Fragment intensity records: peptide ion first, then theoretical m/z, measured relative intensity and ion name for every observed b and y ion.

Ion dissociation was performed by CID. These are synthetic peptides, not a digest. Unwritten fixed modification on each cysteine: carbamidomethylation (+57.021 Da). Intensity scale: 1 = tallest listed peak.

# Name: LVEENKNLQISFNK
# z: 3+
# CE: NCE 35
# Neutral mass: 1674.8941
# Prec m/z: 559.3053
#MZ	I(rel)	label
213.160	0.076	b2
261.156	0.003	y2
304.674	0.006	y5^2
342.202	0.012	b3
357.195	0.001	b6^2
368.703	0.008	y6^2
408.224	0.016	y3
414.217	0.005	b7^2
425.245	0.010	y7^2
470.759	0.018	b8^2
471.245	0.022	b4
495.256	0.064	y4
534.788	0.078	b9^2
546.314	0.009	y9^2
585.288	0.005	b5
591.330	0.032	b10^2
603.336	0.052	y10^2
608.340	0.092	y5
634.846	0.008	b11^2
667.857	0.098	y11^2
708.380	0.001	b12^2
713.383	0.008	b6
732.378	1.000	y12^2
736.399	0.035	y6
765.402	0.006	b13^2
781.912	0.061	y13^2
827.426	0.015	b7
849.483	0.004	y7
940.510	0.010	b8
963.526	0.003	y8
1068.568	0.007	b9
1181.652	0.001	b10
1268.684	0.001	b11
$$$$

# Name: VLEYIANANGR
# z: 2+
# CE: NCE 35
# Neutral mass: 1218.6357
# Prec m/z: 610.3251
#MZ	I(rel)	label
175.119	0.007	y1
213.160	0.126	b2
232.140	0.056	y2
266.135	0.001	y5^2
342.202	0.135	b3
346.183	0.208	y3
358.196	0.012	y7^2
417.220	0.231	y4
439.728	0.008	y8^2
504.249	0.217	y9^2
505.266	0.331	b4
531.263	0.517	y5
560.791	0.059	y10^2
602.300	1.000	y6
618.350	0.138	b5
689.387	0.323	b6
715.385	0.382	y7
803.430	0.097	b7
874.467	0.110	b8
878.448	0.376	y8
988.510	0.064	b9
1007.490	0.314	y9
1045.531	0.027	b10
1120.575	0.006	y10
$$$$

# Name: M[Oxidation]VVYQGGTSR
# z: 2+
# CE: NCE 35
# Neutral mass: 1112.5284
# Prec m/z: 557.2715
#MZ	I(rel)	label
175.119	0.007	y1
239.124	0.001	y5^2
247.111	0.283	b2
262.151	0.022	y2
303.154	0.003	y6^2
346.180	0.516	b3
363.199	0.029	y3
384.685	0.008	y7^2
420.220	0.044	y4
434.220	0.028	y8^2
477.242	0.325	y5
483.754	0.013	y9^2
509.243	0.104	b4
605.300	0.247	y6
637.301	0.109	b5
694.323	0.023	b6
751.344	0.028	b7
768.363	1.000	y7
852.392	0.016	b8
867.432	0.788	y8
939.424	0.010	b9
966.500	0.017	y9
$$$$

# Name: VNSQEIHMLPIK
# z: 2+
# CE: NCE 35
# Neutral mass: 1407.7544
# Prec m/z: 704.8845
#MZ	I(rel)	label
214.119	0.019	b2
260.197	0.027	y2
301.151	0.022	b3
357.250	0.569	y3
426.262	0.011	y7^2
429.209	0.018	b4
470.221	0.662	b8^2
470.334	0.662	y4
490.784	0.012	y8^2
526.763	0.023	b9^2
554.813	0.065	y9^2
558.252	0.091	b5
575.290	0.081	b10^2
598.329	0.779	y10^2
601.374	0.291	y5
631.832	0.011	b11^2
655.350	0.330	y11^2
671.336	0.073	b6
738.433	0.522	y6
808.395	0.186	b7
851.517	0.302	y7
939.435	0.339	b8
980.560	0.286	y8
1052.519	1.000	b9
1108.618	0.099	y9
1149.572	0.030	b10
1195.650	0.239	y10
1262.656	0.230	b11
1309.693	0.015	y11
$$$$

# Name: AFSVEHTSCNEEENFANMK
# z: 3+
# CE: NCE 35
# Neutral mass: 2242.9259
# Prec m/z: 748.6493
#MZ	I(rel)	label
219.113	0.019	b2
232.120	0.003	y4^2
278.153	0.057	y2
305.655	0.004	y5^2
306.145	0.020	b3
336.161	0.014	b6^2
362.676	0.013	y6^2
392.196	0.180	y3
405.213	0.010	b4
427.197	0.011	y7^2
430.201	0.012	b8^2
463.233	0.251	y4
491.719	0.042	y8^2
510.216	0.029	b9^2
534.256	0.025	b5
556.240	0.017	y9^2
567.238	0.068	b10^2
610.302	0.200	y5
613.261	0.088	y10^2
631.759	0.426	b11^2
671.315	0.047	b6
693.277	0.102	y11^2
696.280	0.428	b12^2
724.345	0.333	y6
736.793	0.285	y12^2
760.802	0.026	b13^2
772.362	0.040	b7
787.317	0.035	y13^2
817.823	0.206	b14^2
853.387	0.491	y7
855.846	0.070	y14^2
859.394	0.076	b8
891.357	0.334	b15^2
920.367	0.131	y15^2
926.876	0.327	b16^2
969.901	0.094	y16^2
982.430	0.417	y8
983.897	0.291	b17^2
1013.417	1.000	y17^2
1019.425	0.094	b9
1049.417	0.212	b18^2
1111.472	0.059	y9
1133.468	0.056	b10
1225.515	0.033	y10
1262.511	0.063	b11
1385.546	0.003	y11
1391.553	0.017	b12
1472.578	0.001	y12
1520.596	0.009	b13
1573.626	0.002	y13
$$$$

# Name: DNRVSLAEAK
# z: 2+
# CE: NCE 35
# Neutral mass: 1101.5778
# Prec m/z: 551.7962
#MZ	I(rel)	label
218.150	0.116	y2
230.077	0.001	b2
343.185	0.001	b6^2
347.193	0.010	y3
359.211	0.001	y7^2
378.704	0.004	b7^2
386.178	0.014	b3
418.230	0.017	y4
437.261	0.007	y8^2
443.225	0.010	b8^2
478.743	0.002	b9^2
485.247	0.014	b4
494.283	1.000	y9^2
531.314	0.008	y5
572.279	0.008	b5
618.346	0.020	y6
685.363	0.028	b6
717.414	0.021	y7
756.400	0.053	b7
873.515	0.001	y8
885.442	0.315	b8
956.480	0.106	b9
$$$$

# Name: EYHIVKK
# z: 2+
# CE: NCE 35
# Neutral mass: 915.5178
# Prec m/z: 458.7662
#MZ	I(rel)	label
147.113	0.309	y1
244.184	0.098	y4^2
275.208	0.226	y2
293.113	0.126	b2
312.713	0.453	y5^2
374.276	0.355	y3
385.713	0.259	b6^2
394.245	1.000	y6^2
430.172	0.858	b3
487.360	0.307	y4
543.256	0.284	b4
624.419	0.893	y5
642.325	0.405	b5
770.420	0.531	b6
787.482	0.040	y6
$$$$

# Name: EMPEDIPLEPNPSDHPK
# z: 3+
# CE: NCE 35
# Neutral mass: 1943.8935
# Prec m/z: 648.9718
#MZ	I(rel)	label
244.166	0.005	y2
261.090	0.050	b2
340.672	0.035	y6^2
358.143	0.001	b3
381.224	0.008	y3
397.693	0.019	y7^2
446.220	0.282	y8^2
487.186	0.002	b4
496.251	0.002	y4
510.741	0.030	y9^2
567.283	0.017	y10^2
583.283	0.008	y5
602.213	0.008	b5
615.809	1.000	y11^2
672.351	0.172	y12^2
680.336	0.034	y6
715.297	0.021	b6
729.865	0.151	y13^2
794.379	0.194	y7
794.386	0.194	y14^2
812.349	0.002	b7
891.432	0.042	y8
908.433	0.001	y16^2
925.434	0.003	b8
1020.474	0.003	y9
1054.476	0.012	b9
1133.559	0.002	y10
1151.529	0.002	b10
1230.611	0.005	y11
1265.572	0.001	b11
1343.695	0.001	y12
$$$$

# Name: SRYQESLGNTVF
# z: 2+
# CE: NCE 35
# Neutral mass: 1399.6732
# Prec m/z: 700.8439
#MZ	I(rel)	label
244.140	0.026	b2
265.155	0.039	y2
366.202	0.013	y3
407.204	0.007	b3
432.714	0.001	b7^2
461.225	0.002	b8^2
480.245	0.006	y4
518.246	0.019	b9^2
535.262	0.070	b4
537.267	0.072	y5
568.770	0.250	b10^2
618.304	1.000	b11^2
650.351	0.031	y6
657.328	0.007	y11^2
664.305	0.117	b5
737.383	0.052	y7
751.337	0.043	b6
864.421	0.188	b7
866.425	0.023	y8
921.442	0.027	b8
994.484	0.007	y9
1035.485	0.062	b9
1136.533	0.089	b10
1157.547	0.029	y10
1235.601	0.020	b11
$$$$

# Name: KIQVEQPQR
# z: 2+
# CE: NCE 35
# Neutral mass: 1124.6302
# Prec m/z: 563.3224
#MZ	I(rel)	label
175.119	0.050	y1
235.160	0.001	b4^2
242.186	0.152	b2
264.648	0.002	y4^2
299.682	0.002	b5^2
303.178	0.009	y2
370.245	0.072	b3
400.230	0.459	y3
412.237	0.002	b7^2
442.733	0.031	y7^2
469.313	0.141	b4
476.267	0.001	b8^2
499.275	0.073	y8^2
528.289	0.434	y4
598.356	0.181	b5
657.331	0.547	y5
726.414	0.137	b6
756.400	0.681	y6
823.467	0.010	b7
884.458	1.000	y7
951.526	0.088	b8
997.543	0.495	y8
$$$$

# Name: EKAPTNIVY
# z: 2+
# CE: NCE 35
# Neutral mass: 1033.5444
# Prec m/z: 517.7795
#MZ	I(rel)	label
182.081	1.000	y1
258.145	0.035	b2
281.150	0.555	y2
321.166	0.001	b6^2
329.182	0.117	b3
377.708	0.174	b7^2
394.234	0.109	y3
426.235	0.031	b4
427.243	0.877	b8^2
453.258	0.001	y8^2
527.282	0.016	b5
609.324	0.024	y5
641.325	0.059	b6
706.377	0.281	y6
754.409	0.450	b7
777.414	0.304	y7
853.478	0.999	b8
905.509	0.001	y8
$$$$